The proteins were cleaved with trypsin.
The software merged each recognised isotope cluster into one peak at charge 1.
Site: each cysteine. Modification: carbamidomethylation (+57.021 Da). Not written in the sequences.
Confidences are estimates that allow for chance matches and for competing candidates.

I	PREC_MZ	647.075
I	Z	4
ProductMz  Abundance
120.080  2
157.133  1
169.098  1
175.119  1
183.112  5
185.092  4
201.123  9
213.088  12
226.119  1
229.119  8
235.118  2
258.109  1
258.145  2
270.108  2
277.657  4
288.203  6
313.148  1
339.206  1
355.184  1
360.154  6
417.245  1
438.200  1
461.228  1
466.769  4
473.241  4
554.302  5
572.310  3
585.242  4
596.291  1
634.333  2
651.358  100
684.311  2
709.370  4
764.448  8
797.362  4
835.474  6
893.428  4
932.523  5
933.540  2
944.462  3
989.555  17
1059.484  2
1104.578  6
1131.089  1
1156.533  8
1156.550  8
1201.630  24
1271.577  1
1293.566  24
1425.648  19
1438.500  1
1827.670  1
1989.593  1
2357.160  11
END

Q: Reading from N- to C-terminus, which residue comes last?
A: Arginine, R.

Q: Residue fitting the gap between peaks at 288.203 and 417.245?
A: The peaks are 129.042 apart, matching glutamate (E) with residue mass 129.043.

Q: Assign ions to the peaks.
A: 175.119 (y1), 288.203 (y2), 417.245 (y3), 554.302 (y4), 277.657 (y4^2), 651.358 (y5), 764.448 (y6), 835.474 (y7), 932.523 (y8), 466.769 (y8^2), 989.555 (y9), 1104.578 (y10), 1201.630 (y11), 893.428 (y16^2), 2357.160 (y21), 229.119 (b2), 634.333 (y5-NH3), 684.311 (b12-NH3^2), 201.123 (a2), 169.098 (internal PA), 185.092 (internal DP-CO), 213.088 (internal DP), 226.119 (internal GPA), 235.118 (internal PH), 270.108 (internal PDG), 360.154 (internal PDF), 438.200 (internal PDGPA), 473.241 (internal PDFL), 572.310 (internal PDFLV), 709.370 (internal PDFLVH), 120.080 (imm. F)

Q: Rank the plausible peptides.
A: LDPDFLVHFGNEPDGPALPHEIR
Probability: 99%